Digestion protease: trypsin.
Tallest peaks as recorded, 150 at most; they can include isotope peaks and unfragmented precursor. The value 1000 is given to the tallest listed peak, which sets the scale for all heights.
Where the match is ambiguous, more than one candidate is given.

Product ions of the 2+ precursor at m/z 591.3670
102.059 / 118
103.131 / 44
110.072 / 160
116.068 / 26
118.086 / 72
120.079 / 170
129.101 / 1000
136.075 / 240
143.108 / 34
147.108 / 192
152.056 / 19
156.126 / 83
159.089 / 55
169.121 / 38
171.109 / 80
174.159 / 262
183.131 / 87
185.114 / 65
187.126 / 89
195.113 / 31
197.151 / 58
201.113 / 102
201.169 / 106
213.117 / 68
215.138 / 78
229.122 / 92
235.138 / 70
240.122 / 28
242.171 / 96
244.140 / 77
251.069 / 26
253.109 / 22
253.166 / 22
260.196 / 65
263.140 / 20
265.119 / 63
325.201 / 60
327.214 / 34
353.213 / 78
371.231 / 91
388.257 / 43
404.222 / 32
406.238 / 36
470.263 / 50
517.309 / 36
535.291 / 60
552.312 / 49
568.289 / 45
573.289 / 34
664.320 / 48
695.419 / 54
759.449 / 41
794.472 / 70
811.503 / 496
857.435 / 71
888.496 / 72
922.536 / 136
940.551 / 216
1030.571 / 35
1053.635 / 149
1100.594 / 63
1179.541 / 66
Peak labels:
260.20  y2 +LK
388.26  y3 +Q
811.50  y7
940.55  y8 +E
1053.64  y9 +L
371.23  b3 +KLE
695.42  b6 +PLN
794.47  b7 +V
922.54  b8 +Q
353.21  b3-18
552.31  int(PLNVQ)
Sequence: KLEPLNVQLK, 0.99
Theoretical neutral mass: 1180.7180 Da
Precursor mass error: +1.3 ppm
Order not fixed by the main ion series: P4-N6, L9-K10